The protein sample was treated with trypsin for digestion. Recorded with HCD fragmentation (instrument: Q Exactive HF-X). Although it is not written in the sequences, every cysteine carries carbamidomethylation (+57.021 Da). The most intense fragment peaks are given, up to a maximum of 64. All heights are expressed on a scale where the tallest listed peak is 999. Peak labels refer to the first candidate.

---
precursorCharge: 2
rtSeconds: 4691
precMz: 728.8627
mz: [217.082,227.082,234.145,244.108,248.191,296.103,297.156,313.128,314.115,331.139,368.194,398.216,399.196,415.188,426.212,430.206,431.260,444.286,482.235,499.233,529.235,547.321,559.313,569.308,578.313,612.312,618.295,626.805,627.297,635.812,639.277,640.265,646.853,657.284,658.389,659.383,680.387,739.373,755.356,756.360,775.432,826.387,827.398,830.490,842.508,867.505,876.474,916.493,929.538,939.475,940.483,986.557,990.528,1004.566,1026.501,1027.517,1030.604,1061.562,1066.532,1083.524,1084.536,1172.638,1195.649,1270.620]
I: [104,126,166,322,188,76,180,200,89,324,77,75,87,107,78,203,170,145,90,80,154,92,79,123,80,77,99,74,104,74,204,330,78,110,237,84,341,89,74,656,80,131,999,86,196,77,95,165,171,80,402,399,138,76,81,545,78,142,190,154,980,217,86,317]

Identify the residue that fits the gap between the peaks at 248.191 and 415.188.
Taking the difference yields 166.997, in agreement with serine (S) with phosphorylation, residue mass 166.998.

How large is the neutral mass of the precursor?
Applying (m/z − 1.00728) × 2 yields 1455.711 Da.

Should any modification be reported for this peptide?
Yes, namely phosphorylation on S11 and a SILAC label on K13.

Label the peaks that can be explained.
y7 = 827.40 | y10 = 1084.54 | y6 = 756.36 | y9 = 1027.52 | y8 = 940.48 | y10-H3PO4 = 986.56 | y5-NH3 = 640.27 | internal WGS = 331.14 | internal WG = 244.11 | y11 = 1270.62 | y6-H3PO4 = 658.39 | y11-H3PO4 = 1172.64 | y5-H2O = 639.28 | b4 = 430.21 | internal WGS-H2O = 313.13 | y8-H3PO4 = 842.51 | y10-H2O = 1066.53 | y2 = 248.19 | y9-H3PO4 = 929.54 | y4-H3PO4 = 431.26 | y4 = 529.24 | y5 = 657.28 | y3 = 415.19 | y11-NH3++ = 627.30 | b5-H2O = 499.23 | y5-H3PO4 = 559.31 | b6-H2O = 612.31 | y11-H2O++ = 626.81 | y11++ = 635.81

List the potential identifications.
SVWGSLAVQNS[+79.9663]PK[+4.0251] [99%]

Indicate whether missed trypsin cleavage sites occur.
Count: 0.